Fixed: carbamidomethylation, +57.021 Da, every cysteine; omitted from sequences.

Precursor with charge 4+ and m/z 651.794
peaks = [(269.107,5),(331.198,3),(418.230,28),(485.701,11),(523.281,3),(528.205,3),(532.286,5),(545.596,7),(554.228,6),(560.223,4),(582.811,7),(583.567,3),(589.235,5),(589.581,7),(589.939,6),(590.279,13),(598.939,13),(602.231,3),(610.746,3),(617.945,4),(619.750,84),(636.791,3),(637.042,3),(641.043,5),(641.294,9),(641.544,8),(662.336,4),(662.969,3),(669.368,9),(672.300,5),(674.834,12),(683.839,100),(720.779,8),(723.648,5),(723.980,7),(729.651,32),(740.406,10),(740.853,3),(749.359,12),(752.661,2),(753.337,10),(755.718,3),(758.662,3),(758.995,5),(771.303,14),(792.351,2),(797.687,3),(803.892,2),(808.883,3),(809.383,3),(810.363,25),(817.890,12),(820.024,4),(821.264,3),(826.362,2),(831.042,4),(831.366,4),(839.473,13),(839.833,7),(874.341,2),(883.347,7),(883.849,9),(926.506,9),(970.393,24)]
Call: [Carbamyl]-AVGRLEAVSHTSDMHCGYGDSPSK
Probability: 55%
Interpreted peaks: 269.107 (internal MH); 331.198 (y3+); 418.230 (y4+); 485.701 (y9++); 523.281 (b10-H2O++); 532.286 (b10++); 545.596 (b15+++); 554.228 (y10++); 560.223 (y15+++); 582.811 (b11++); 589.235 (y16+++); 590.279 (y6+); 598.939 (b16+++); 610.746 (y11-H2O++); 617.945 (b17+++); 619.750 (y11++); 669.368 (b6+); 672.300 (b18+++); 674.834 (b13-H2O++); 683.839 (b13++); 720.779 (y13++); 729.651 (b20+++); 740.406 (b7+); 740.853 (b14-NH3++); 749.359 (b14++); 753.337 (y7+); 758.662 (b21+++); 758.995 (b21+++ isotope); 771.303 (y14++); 792.351 (y8-H2O+); 797.687 (y22+++); 808.883 (b15-H2O++); 809.383 (b15-NH3++); 810.363 (y8+); 817.890 (b15++); 820.024 (b23+++); 839.473 (b8+); 839.833 (y15++); 874.341 (y16-H2O++); 883.347 (y16++); 883.849 (y16++ isotope); 926.506 (b9+); 970.393 (y9+)

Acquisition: Sample source (organism): Mus musculus. Proteins were subjected to digestion with trypsin. MS2 spectra: CID, acquired on LTQ Orbitrap Elite.